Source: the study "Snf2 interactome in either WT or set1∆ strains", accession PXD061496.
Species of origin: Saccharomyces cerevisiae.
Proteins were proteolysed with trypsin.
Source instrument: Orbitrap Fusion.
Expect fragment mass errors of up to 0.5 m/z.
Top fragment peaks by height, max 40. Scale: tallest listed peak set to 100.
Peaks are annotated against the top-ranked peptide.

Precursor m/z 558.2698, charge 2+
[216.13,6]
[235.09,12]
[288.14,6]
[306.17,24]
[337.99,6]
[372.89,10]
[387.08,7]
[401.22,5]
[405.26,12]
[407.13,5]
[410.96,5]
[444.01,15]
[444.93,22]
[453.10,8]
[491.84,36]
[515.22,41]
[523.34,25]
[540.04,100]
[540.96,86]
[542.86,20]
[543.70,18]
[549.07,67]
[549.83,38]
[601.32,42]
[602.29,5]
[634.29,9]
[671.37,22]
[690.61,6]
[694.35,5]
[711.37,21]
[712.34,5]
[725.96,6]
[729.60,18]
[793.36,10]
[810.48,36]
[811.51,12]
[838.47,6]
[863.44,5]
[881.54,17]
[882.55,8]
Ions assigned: y2 +TD = 235.09; y3 +A = 306.17; y4 +V = 405.26; y6 +PV = 601.32; b2 +NT = 216.13; b4 +NA = 401.22; b5 +N = 515.22; b7 +PV = 711.37; b8 +V = 810.48; b9 +A = 881.54; y3-H2O = 288.14; b7-NH3 = 694.35; b8-NH3 = 793.36; b9-H2O = 863.44; precursor-H2O++ = 549.07; y6 isotope = 602.29; b7 isotope = 712.34; b8 isotope = 811.51
Suggested sequence: NTNANPVVATD
Certainty: very strong, 99%
Monoisotopic mass: 1114.5255 Da | Share of listed intensity explained: 41% | Bonds covered: 6 of 10 | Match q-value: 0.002 | Specificity: one end was not made by the enzyme | Order taken from the database: N1-T2, N3-A4, P6-V7, T10-D11